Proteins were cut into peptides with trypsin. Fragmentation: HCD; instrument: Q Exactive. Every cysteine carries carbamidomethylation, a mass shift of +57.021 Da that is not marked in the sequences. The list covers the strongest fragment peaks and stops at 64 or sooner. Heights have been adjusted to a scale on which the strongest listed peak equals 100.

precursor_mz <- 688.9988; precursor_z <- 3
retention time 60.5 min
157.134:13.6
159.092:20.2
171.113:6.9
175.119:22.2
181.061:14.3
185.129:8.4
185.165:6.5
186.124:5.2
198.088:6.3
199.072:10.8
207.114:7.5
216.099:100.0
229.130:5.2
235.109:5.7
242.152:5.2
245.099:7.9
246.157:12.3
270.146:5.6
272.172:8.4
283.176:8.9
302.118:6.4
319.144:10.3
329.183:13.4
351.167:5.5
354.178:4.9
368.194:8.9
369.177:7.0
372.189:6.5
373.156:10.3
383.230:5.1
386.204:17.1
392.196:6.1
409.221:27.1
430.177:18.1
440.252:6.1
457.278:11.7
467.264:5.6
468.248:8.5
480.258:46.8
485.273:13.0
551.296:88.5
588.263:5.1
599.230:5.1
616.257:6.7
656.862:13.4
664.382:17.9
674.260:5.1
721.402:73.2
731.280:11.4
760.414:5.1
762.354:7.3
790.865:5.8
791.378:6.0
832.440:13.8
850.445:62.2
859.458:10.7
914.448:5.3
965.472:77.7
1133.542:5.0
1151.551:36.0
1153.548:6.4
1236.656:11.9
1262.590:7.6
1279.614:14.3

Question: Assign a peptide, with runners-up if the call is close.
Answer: {"SQIGVGPM(+15.99)QWDEGLAAYAR": 0.99}

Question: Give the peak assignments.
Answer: y1 (175.12), y2 (246.16), y3 (409.22), y4 (480.26), y5 (551.30), y6 (664.38), y7 (721.40), y8 (850.45), y9 (965.47), y10 (1151.55), y11 (1279.61), y13²⁺ (762.35), y14²⁺ (790.87), b2 (216.10), b3 (329.18), b4 (386.20), b5 (485.27), b9 (914.45), y2-NH3 (229.13), y3-NH3 (392.20), y8-H2O (832.44), y10-H2O (1133.54), y11-NH3 (1262.59), b2-H2O (198.09), b2-NH3 (199.07), b4-H2O (368.19), b4-NH3 (369.18), b5-H2O (467.26), b5-NH3 (468.25), a5 (457.28), internal LA-CO (157.13), internal IG (171.11), internal LA (185.13), internal AY-CO (207.11), internal AY (235.11), internal QI (242.15), internal PM(+15.99) (245.10), internal GPM(+15.99) (302.12), internal PM(+15.99)Q (373.16), internal QWD (430.18), internal PM(+15.99)QWD (674.26), Imm-W (159.09)

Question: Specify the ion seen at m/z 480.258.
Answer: That's y4 at m/z 480.258, in other words the last 4 residues (AYAR), charge 1+.

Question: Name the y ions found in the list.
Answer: y1, y2, y3, y4, y5, y6, y7, y8, y9, y10, y11, y13 and y14.